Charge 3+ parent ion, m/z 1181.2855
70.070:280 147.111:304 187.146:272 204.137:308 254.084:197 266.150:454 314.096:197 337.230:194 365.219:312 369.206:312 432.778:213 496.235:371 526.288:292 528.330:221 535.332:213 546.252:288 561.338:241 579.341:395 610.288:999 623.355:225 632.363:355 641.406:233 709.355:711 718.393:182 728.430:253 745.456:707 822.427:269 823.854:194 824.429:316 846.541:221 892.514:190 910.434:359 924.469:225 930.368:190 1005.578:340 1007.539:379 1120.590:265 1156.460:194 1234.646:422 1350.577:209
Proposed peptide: TIPPAVPAVLFLSGGQTDEDSVINLNAIVNYEGK - fairly confident
Modified residues: none
Calculated monoisotopic mass: 3540.8352 Da
Precursor mass error: -0.1 ppm
Share of listed intensity explained: 51%
Bond coverage: 11 of 33
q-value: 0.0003
From protein: Fructose-bisphosphate aldolase (LOC725455, A0A7M7MTN4)
Position in protein: 277-310
Species: Apis mellifera
Neutral mass: 3540.835 Da
Residues whose order the peaks leave open: T1-V6, P7-V9, L10-I23, N26-A27, Y31-E32
Assignments:
147.11 y1
204.14 y2
496.24 y4
610.29 y5
709.36 y6
822.43 y7
1007.54 y9
1120.59 y10
1234.65 y11
579.34 b6
846.54 b9
561.34 b6-H2O
187.15 a2
266.15 internal PPA
365.22 internal PPAV
535.33 internal PAVPAV
641.41 internal PAVLFL

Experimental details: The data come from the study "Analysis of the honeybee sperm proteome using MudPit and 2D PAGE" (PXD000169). The biological material was derived from Apis mellifera. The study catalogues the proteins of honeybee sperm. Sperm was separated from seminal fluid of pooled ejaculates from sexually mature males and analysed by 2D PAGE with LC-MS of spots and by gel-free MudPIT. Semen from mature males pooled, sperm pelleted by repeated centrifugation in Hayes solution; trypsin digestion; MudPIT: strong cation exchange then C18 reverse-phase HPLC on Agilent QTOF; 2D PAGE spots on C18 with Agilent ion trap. Experimental condition: material: sperm; time: adult male, 2-3 weeks after emergence; method: MudPIT, strong cation exchange then C18, Agilent QTOF. The peptides result from digestion with trypsin.